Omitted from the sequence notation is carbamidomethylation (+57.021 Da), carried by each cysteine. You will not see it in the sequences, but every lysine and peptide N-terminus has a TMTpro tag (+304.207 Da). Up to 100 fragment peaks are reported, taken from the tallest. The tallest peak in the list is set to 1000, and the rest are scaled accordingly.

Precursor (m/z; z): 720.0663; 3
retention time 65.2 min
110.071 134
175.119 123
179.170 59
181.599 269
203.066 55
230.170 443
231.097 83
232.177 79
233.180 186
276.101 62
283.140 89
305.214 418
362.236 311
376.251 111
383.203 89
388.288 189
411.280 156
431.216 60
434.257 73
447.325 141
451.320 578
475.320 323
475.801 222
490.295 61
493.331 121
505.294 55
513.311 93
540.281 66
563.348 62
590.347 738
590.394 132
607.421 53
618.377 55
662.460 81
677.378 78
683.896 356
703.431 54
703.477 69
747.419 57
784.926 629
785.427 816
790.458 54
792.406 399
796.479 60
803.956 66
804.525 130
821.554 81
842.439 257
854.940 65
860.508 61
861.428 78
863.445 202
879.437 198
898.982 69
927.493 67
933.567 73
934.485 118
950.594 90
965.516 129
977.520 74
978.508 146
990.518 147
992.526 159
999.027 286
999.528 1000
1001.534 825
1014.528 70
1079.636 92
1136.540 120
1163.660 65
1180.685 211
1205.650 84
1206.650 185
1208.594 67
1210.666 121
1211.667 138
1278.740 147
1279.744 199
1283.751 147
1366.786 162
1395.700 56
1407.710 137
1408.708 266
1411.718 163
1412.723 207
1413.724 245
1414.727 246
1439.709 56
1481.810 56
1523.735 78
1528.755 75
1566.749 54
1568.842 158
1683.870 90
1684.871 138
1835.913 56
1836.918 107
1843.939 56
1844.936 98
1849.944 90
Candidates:
* GLN[+0.9840]SDSVTEETLRK	near certain
Formula: C79[13C]14H158N20[15N]4O33 | Calculated monoisotopic mass: 2157.1774 Da | Error: -0.2 ppm | Intensity explained: 46% | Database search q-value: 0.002 | Residues whose order the peaks leave open: T11-L12
Annotated peaks: 305.214 [cleaved tag]; 362.236 [b1]; 411.280 [y4++]; 447.325 [a2]; 451.320 [y1]; 475.320 [b2]; 475.801 [y5++]; 590.347 [b3]; 590.394 [y2-NH3]; 607.421 [y2]; 677.378 [b4]; 683.896 [y9++]; 703.477 [y3-NH3]; 784.926 [y11++]; 785.427 [y11++ M+1]; 792.406 [b5]; 804.525 [y4-NH3]; 821.554 [y4]; 842.439 [y12++]; 861.428 [b6-H2O]; 879.437 [b6]; 898.982 [y13++]; 933.567 [y5-NH3]; 950.594 [y5]; 978.508 [b7]; 1079.636 [y6]; 1163.660 [y7-NH3]; 1180.685 [y7]; 1208.594 [b9]; 1279.744 [y8]; 1366.786 [y9]; 1481.810 [y10]; 1568.842 [y11]; 1683.870 [y12]; 1684.871 [y12 M+1]

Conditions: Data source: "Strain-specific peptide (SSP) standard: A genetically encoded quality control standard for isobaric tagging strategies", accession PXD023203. Sample from Mus musculus. Experimental condition: material: liver; mixed channels: liver from 8 mouse strains (129S1/SvImJ, A/J, C57BL/6J, CAST/EiJ, NOD/ShiLtJ, NZO/HlLtJ, PWK/PhJ, WSB/EiJ). The enzyme used for digestion was trypsin. The spectra come from Orbitrap Eclipse, and fragmentation was by HCD.